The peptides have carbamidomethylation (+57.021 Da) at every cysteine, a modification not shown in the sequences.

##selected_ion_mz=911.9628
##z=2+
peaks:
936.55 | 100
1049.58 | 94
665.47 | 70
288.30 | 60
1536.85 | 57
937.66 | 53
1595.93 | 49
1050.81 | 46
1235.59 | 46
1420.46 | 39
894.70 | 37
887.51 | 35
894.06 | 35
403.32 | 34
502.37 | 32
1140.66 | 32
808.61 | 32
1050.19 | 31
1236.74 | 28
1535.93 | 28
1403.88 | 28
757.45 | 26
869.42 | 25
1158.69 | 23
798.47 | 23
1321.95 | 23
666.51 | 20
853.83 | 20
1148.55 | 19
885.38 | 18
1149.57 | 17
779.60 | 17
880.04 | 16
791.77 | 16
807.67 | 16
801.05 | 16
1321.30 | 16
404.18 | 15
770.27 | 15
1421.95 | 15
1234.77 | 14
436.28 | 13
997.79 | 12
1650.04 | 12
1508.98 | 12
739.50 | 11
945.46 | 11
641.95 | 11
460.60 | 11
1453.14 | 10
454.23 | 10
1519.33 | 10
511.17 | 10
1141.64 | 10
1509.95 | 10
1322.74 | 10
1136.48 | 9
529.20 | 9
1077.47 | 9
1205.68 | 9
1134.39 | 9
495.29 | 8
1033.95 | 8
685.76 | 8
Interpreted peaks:
y2 +LR: 288.30
y3 +D: 403.32
y4 +V: 502.37
y5 +Y: 665.47
y6 +E[Methyl]: 808.61
y7 +Q: 936.55
y8 +I: 1049.58
y10 +SV: 1235.59
y13 +GSE: 1508.98
y14 +S: 1595.93
y14++: 798.47
b9: 887.51
b11 +QE[Methyl]: 1158.69
b14 +YVD: 1535.93
b8-NH3: 757.45
b9-H2O: 869.42
b11-H2O: 1140.66
y5 13C: 666.51
y7 13C: 937.66
y10 13C: 1236.74
y13 13C: 1509.95
Suggested sequence: VQSGSESVIQE[Methyl]YVDLR (prob. 90%)
Formula: C78H127N21O29
Theoretical neutral mass: 1821.9109 Da
Explained intensity: 53%
Bond coverage: 10 of 15
Source protein: Plectin (PLEC, Q15149)
Organism: Homo sapiens
Observed mass: 1821.911 Da

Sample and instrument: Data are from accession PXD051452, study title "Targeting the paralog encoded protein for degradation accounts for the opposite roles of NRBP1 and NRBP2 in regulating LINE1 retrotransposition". Sample: Homo sapiens. Conditions of this sample: strain: MCF-7; material: cells; extract: immunoprecipitate, in-gel trypsin digest. Cleaved with trypsin. Fragment masses are of low resolution, good to about 0.5 m/z.